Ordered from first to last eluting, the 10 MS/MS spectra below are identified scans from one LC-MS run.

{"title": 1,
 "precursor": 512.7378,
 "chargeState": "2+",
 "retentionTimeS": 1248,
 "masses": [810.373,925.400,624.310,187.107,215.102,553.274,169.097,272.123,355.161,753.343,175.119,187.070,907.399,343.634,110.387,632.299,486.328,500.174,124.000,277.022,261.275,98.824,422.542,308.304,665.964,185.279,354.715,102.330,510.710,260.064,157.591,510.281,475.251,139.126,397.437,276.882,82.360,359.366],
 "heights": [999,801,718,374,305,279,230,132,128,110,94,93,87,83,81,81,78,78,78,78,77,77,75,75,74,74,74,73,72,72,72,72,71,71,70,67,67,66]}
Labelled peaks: 175.119 [y1]; 187.070 [internal-GE]; 187.107 [a2]; 215.102 [b2]; 272.123 [b3]; 553.274 [y4]; 624.310 [y5]; 810.373 [y7]; 925.400 [y8]
Sequence: VDGEATNYR
Confidence in the match: 0.99
PTMs: none | Bonds covered: 6 of 8 | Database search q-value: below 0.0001 | Order taken from the database: T6-Y8

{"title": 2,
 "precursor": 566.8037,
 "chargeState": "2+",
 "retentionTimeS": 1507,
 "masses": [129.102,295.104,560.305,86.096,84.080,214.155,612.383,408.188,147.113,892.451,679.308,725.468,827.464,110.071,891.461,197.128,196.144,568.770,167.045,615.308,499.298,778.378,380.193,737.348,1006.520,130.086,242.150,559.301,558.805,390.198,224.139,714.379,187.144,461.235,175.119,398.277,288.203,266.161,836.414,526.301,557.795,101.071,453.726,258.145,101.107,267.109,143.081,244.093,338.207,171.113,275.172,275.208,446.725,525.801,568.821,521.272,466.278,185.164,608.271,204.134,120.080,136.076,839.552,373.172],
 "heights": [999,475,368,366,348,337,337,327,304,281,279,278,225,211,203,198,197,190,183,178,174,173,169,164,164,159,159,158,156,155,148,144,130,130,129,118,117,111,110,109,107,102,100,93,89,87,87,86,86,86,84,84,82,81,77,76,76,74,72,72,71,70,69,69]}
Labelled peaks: 84.080 [imm. K-NH3]; 86.096 [imm. L/I]; 101.071 [a1]; 101.107 [imm. K]; 129.102 [y1-H2O]; 130.086 [y1-NH3]; 147.113 [y1]; 214.155 [a2]; 224.139 [b2-H2O]; 242.150 [b2]; 244.093 [internal-GEG]; 258.145 [y3-NH3]; 275.172 [y3]; 338.207 [b3-NH3]; 461.235 [y5]; 557.795 [precursor-H2O^2]; 608.271 [y6]; 615.308 [y7-CH4SO]; 679.308 [y7]; 714.379 [y8-CH4SO]; 778.378 [y8]; 827.464 [y9-CH4SO]; 891.461 [y9]
Sequence: QIIVAM[Oxidation]GEGAK
Confidence in the match: 0.99
PTMs: oxidation on M6 | Bonds covered: 7 of 10 | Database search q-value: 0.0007 | Order taken from the database: Q1-I2, G7-E8, G9-A10

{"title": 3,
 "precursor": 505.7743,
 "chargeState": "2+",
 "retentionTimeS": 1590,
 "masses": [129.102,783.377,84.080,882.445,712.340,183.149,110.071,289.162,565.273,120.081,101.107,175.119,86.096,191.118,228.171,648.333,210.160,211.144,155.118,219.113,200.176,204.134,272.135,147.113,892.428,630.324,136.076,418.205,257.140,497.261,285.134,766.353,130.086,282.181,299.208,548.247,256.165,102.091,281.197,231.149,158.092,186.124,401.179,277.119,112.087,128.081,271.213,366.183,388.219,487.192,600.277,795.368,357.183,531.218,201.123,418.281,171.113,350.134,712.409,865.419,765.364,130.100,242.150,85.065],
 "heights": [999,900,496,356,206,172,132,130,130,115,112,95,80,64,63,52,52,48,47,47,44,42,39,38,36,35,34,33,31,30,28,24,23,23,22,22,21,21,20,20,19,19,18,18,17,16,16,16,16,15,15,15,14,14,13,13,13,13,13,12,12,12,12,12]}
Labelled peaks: 84.080 [imm. K-NH3]; 101.107 [a1]; 112.087 [imm. R-NH3]; 120.081 [imm. F]; 158.092 [y1-NH3]; 171.113 [internal-VA]; 175.119 [y1]; 191.118 [internal-AF-CO]; 200.176 [a2]; 210.160 [b2-H2O]; 211.144 [b2-NH3]; 219.113 [internal-AF]; 228.171 [b2]; 271.213 [a3]; 272.135 [y2-NH3]; 277.119 [internal-FE]; 281.197 [b3-H2O]; 282.181 [b3-NH3]; 289.162 [y2]; 299.208 [b3]; 366.183 [internal-AFF]; 401.179 [y3-NH3]; 418.205 [y3]; 497.261 [precursor-NH3^2]; 548.247 [y4-NH3]; 565.273 [y4]; 712.340 [y5]; 765.364 [y6-H2O]; 766.353 [y6-NH3]; 783.377 [y6]; 865.419 [y7-NH3]; 882.445 [y7]
Sequence: KVAFFENR
Confidence in the match: 0.99
PTMs: none | Bonds covered: 7 of 7 | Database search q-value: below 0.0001 | Order taken from the database: none

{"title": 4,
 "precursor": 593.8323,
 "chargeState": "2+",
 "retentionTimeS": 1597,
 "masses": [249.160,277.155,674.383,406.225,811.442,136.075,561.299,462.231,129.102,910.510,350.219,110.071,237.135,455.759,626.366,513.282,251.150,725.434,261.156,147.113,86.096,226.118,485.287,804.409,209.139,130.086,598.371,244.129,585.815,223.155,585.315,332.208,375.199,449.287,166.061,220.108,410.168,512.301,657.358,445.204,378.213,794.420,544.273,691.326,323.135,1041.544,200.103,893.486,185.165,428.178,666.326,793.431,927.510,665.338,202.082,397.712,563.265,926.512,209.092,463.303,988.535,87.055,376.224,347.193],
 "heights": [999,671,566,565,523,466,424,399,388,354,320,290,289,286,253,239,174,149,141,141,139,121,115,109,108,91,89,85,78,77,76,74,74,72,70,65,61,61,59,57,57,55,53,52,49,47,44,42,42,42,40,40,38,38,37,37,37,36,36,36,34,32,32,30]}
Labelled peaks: 86.096 [imm. L/I]; 87.055 [imm. N]; 110.071 [imm. H]; 129.102 [y1-H2O]; 130.086 [y1-NH3]; 136.075 [imm. Y]; 147.113 [y1]; 202.082 [internal-SN]; 209.139 [internal-VH-CO]; 223.155 [internal-HL-CO]; 237.135 [internal-VH]; 244.129 [y2-NH3]; 249.160 [a2]; 251.150 [internal-HL]; 261.156 [y2]; 277.155 [b2]; 350.219 [internal-IVH]; 375.199 [y3]; 376.224 [b3]; 397.712 [y7-NH3^2]; 406.225 [y7^2]; 445.204 [y4-NH3]; 449.287 [internal-VHLV]; 455.759 [y8^2]; 462.231 [y4]; 463.303 [internal-IVHL]; 485.287 [a4]; 512.301 [y9^2]; 513.282 [b4]; 544.273 [y5-NH3]; 561.299 [y5]; 585.315 [precursor-NH3^2]; 585.815 [precursor-NH3^2 13C]; 598.371 [a5]; 626.366 [b5]; 657.358 [y6-NH3]; 674.383 [y6]; 725.434 [b6]; 793.431 [y7-H2O]; 794.420 [y7-NH3]; 811.442 [y7]; 893.486 [y8-NH3]; 910.510 [y8]; 926.512 [b8]; 927.510 [b8 13C]
Sequence: YIVHLVSNNK
Confidence in the match: 0.99
PTMs: none | Bonds covered: 9 of 9 | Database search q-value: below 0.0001 | Species: Prevotella intermedia | Order taken from the database: none

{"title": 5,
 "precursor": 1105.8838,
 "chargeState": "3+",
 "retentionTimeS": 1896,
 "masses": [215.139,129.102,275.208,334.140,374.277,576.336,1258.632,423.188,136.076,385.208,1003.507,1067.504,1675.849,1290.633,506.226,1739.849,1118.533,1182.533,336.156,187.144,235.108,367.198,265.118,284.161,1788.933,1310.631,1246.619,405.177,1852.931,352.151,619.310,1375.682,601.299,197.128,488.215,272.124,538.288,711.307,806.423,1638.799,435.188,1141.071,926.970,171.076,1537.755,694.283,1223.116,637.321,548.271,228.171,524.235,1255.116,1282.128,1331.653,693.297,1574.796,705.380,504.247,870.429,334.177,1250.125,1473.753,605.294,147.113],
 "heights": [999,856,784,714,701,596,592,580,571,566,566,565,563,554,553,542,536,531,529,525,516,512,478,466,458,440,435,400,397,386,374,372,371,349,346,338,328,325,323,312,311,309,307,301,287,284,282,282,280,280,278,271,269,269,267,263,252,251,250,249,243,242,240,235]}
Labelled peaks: 129.102 [y1-H2O]; 136.076 [imm. Y]; 147.113 [y1]; 187.144 [a2]; 197.128 [b2-H2O]; 215.139 [b2]; 228.171 [internal-VK]; 235.108 [internal-YA]; 265.118 [internal-TY]; 275.208 [y2]; 284.161 [b3-H2O]; 334.140 [internal-STY-H2O]; 334.177 [internal-YAV]; 336.156 [internal-TYA]; 352.151 [internal-STY]; 374.277 [y3]; 385.208 [b4-H2O]; 423.188 [internal-STYA]; 548.271 [b5-H2O]; 576.336 [y5]; 619.310 [b6-H2O]; 637.321 [b6]; 705.380 [y6]; 806.423 [y7]; 870.429 [y15^2]; 926.970 [y16^2]; 1003.507 [y9-CH4SO]; 1067.504 [y9]; 1118.533 [y10-CH4SO]; 1141.071 [y21^2]; 1182.533 [y10]; 1223.116 [y23-CH4SO^2]; 1246.619 [b24-H2O^2]; 1255.116 [y23^2]; 1258.632 [y24-CH4SO^2]; 1282.128 [y24-NH3^2]; 1290.633 [y24^2]; 1310.631 [y11]; 1331.653 [y25-NH3^2]; 1375.682 [y26^2]; 1473.753 [y13-CH4SO]; 1537.755 [y13]; 1574.796 [y14-CH4SO]; 1638.799 [y14]; 1675.849 [y15-CH4SO]; 1739.849 [y15]; 1788.933 [y16-CH4SO]; 1852.931 [y16]
Sequence: LTSTYAVANNGGNTVITTNLKDNM[Oxidation]TESDVKK
Confidence in the match: 0.99
PTMs: oxidation on M24 | Bonds covered: 19 of 30 | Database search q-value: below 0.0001 | Order taken from the database: L1-T2, S3-Y5, G11-V15, N19-L20, N23-M24, S27-D28

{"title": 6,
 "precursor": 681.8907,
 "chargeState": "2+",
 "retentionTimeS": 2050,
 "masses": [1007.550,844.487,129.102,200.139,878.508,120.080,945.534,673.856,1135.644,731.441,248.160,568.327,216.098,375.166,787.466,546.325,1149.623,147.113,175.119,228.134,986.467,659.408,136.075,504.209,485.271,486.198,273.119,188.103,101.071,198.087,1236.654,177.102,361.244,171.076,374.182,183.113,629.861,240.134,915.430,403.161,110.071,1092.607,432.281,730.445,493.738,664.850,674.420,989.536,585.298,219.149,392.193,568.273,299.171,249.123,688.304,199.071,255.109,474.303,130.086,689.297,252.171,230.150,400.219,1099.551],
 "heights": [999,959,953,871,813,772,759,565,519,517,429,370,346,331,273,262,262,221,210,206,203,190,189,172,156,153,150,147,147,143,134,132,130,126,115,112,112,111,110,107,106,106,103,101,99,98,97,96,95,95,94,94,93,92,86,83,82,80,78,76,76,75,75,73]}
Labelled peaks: 120.080 [imm. F]; 175.119 [y1]; 200.139 [a2]; 228.134 [b2]; 474.303 [y4]; 485.271 [b4]; 568.327 [y10^2]; 674.420 [y6]; 731.441 [y7]; 878.508 [y8]; 989.536 [y9-H2O]; 1007.550 [y9]; 1135.644 [y10]
Sequence: NIKEFGSIVTVR
Confidence in the match: 0.99
PTMs: none | Bonds covered: 7 of 11 | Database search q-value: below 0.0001 | Order taken from the database: N1-I2, S7-I8, V9-V11
Probably co-isolated: QSGFTGGAINAITK (2+), giving 147.113 [y1]; 216.098 [b2]; 248.160 [y2]; 273.119 [b3]; 361.244 [y3]; 432.281 [y4]; 546.325 [y5]; 659.408 [y6]; 730.445 [y7]; 787.466 [y8]; 844.487 [y9]; 945.534 [y10]; 1092.607 [y11]; 1149.623 [y12]; 1236.654 [y13]

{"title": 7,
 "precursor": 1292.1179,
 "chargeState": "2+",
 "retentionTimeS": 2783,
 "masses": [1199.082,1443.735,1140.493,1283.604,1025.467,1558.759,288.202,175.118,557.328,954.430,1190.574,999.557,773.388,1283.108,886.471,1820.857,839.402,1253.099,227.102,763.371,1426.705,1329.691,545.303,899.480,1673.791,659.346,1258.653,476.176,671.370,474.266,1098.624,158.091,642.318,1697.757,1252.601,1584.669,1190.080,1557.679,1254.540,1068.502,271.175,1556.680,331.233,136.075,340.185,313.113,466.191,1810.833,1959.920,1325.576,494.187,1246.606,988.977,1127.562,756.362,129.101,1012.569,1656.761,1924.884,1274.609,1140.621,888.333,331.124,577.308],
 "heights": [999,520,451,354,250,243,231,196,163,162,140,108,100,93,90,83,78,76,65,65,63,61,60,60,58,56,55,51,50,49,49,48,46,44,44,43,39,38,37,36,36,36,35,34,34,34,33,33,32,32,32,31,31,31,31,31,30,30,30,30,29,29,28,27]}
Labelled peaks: 136.075 [imm. Y]; 158.091 [y1-NH3]; 175.118 [y1]; 271.175 [y2-NH3]; 288.202 [y2]; 313.113 [b4-H2O]; 331.124 [b4]; 466.191 [a5]; 474.266 [y4]; 476.176 [b5-H2O]; 494.187 [b5]; 545.303 [y5]; 642.318 [y6-NH3]; 659.346 [y6]; 756.362 [y7-NH3]; 763.371 [b7]; 773.388 [y7]; 886.471 [y8]; 954.430 [b17-NH3^2]; 988.977 [y17^2]; 999.557 [y9]; 1025.467 [b9]; 1098.624 [y10]; 1140.493 [b10]; 1190.080 [y21-H2O^2]; 1190.574 [y21-NH3^2]; 1199.082 [y21^2]; 1254.540 [b11]; 1258.653 [y11]; 1283.108 [precursor-H2O^2]; 1283.604 [precursor-NH3^2]; 1325.576 [b12]; 1329.691 [y12]; 1426.705 [y13-NH3]; 1443.735 [y13]; 1556.680 [a14]; 1557.679 [a14 13C]; 1558.759 [y14]; 1584.669 [b14]; 1656.761 [y15-NH3]; 1673.791 [y15]; 1697.757 [b15]; 1810.833 [b16]; 1820.857 [y16]; 1924.884 [b17]; 1959.920 [y17-NH3]
Sequence: ADGSYIRFDDNAC[Carbamidomethyl]VLLNNAGELR
Confidence in the match: 0.99
PTMs: carbamidomethylation on C13 | Bonds covered: 19 of 22 | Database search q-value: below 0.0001 | Species: Prevotella intermedia | Order taken from the database: A1-D2, G3-S4, G20-E21

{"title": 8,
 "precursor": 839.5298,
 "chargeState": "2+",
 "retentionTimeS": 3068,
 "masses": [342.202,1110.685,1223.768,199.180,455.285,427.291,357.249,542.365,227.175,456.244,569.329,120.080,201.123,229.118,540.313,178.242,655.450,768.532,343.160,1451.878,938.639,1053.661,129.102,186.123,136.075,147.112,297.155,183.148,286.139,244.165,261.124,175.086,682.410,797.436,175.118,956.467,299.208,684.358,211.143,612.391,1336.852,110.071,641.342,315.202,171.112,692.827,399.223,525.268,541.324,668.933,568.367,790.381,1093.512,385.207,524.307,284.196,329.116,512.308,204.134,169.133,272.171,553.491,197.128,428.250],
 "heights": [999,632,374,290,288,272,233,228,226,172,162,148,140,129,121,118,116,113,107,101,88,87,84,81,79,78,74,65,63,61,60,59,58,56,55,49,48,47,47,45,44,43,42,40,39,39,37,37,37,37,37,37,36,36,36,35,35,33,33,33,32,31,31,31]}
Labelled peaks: 129.102 [y1-H2O]; 147.112 [y1]; 171.112 [internal-IG]; 183.148 [internal-PI-CO]; 186.123 [internal-GK]; 199.180 [a2]; 201.123 [internal-LD-CO]; 211.143 [internal-PI]; 227.175 [b2]; 229.118 [internal-LD]; 284.196 [internal-IIG]; 286.139 [internal-IGD]; 299.208 [internal-IGK]; 342.202 [b3]; 343.160 [internal-GDVA]; 357.249 [y3]; 385.207 [internal-IGDV]; 399.223 [internal-DIIG]; 427.291 [a4]; 455.285 [b4]; 542.365 [y5]; 568.367 [b5]; 612.391 [y12^2]; 655.450 [y6]; 668.933 [y13^2]; 768.532 [y7]; 938.639 [y9]; 1053.661 [y10]; 1110.685 [y11]; 1223.768 [y12]; 1336.852 [y13]; 1451.878 [y14]
Sequence: LLDIIGDVALIGKPIK
Confidence in the match: 0.99
PTMs: none | Bonds covered: 11 of 15 | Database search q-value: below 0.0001 | Order taken from the database: V8-A9, G12-K13, P14-I15

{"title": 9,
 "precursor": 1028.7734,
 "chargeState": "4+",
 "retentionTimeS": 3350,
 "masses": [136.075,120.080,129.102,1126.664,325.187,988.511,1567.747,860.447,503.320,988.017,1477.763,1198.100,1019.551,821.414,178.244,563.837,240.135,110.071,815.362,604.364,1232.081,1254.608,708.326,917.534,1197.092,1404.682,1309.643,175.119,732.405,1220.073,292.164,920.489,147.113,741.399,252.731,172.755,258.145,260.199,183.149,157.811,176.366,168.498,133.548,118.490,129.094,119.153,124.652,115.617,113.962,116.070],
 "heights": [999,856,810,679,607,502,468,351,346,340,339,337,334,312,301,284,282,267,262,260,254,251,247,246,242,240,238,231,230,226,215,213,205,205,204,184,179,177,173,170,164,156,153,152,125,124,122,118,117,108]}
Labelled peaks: 110.071 [imm. H]; 120.080 [imm. F]; 129.102 [y1-H2O]; 136.075 [imm. Y]; 147.113 [y1]; 258.145 [y2-H2O]; 325.187 [internal-PLN]; 503.320 [y4]; 604.364 [y5]; 708.326 [b7]; 821.414 [b8]; 860.447 [b16^2]; 917.534 [y8]; 920.489 [b9]; 988.017 [b19^2]; 988.511 [b19^2 13C]; 1019.551 [b10]; 1197.092 [y21^2]; 1309.643 [y23-NH3^2]; 1404.682 [y12]; 1477.763 [b14]; 1567.747 [y13]
Sequence: GAEELAHLVVDTIEKNPSAPLNFVYEENDDVVTKVEK
Confidence in the match: 0.90
PTMs: none | Bonds covered: 13 of 36 | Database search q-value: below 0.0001 | Species: Prevotella intermedia | Order taken from the database: G1-H7, D11-E14, K15-N16, P17-A19, P20-V24, E26-D29, D30-V32, K34-E36

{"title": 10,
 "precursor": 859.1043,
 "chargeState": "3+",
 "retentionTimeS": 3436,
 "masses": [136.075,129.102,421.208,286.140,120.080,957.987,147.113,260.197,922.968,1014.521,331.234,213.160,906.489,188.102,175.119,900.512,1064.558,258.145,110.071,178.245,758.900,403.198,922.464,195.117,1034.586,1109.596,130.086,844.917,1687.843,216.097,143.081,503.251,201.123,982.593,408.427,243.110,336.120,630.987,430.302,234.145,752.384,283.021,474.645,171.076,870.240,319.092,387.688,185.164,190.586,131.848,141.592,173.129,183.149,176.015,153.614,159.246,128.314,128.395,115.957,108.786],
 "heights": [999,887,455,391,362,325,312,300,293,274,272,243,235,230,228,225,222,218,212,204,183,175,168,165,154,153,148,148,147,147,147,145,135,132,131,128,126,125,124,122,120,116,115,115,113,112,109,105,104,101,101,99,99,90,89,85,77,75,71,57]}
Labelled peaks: 120.080 [imm. F]; 129.102 [y1-H2O]; 130.086 [y1-NH3]; 136.075 [imm. Y]; 147.113 [y1]; 260.197 [y2]; 286.140 [internal-DGI]; 331.234 [y3]; 336.120 [b3]; 430.302 [y4]; 906.489 [y8]; 922.464 [y17^2]; 922.968 [y17^2 13C]; 957.987 [y18^2]; 1014.521 [y19^2]; 1034.586 [y9]; 1687.843 [y15]
Sequence: YDGIVLAGVGDGNFYKDVFDVALK
Confidence in the match: 0.90
PTMs: none | Bonds covered: 11 of 23 | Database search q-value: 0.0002 | Order taken from the database: Y1-G3, I4-V5, G8-V9, G10-Y15, D17-D20

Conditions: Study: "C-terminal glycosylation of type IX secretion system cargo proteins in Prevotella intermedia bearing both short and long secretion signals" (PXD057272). The analysed material came from Prevotella intermedia ATCC 25611 = DSM 20706. Recorded for this sample: strain: ATCC 25611; medium: brain-heart infusion and tryptic soy broth with hemin, vitamin K and cysteine; time: 24 h growth. Proteins were subjected to digestion with trypsin. The mass spectrometer was Orbitrap Fusion Lumos.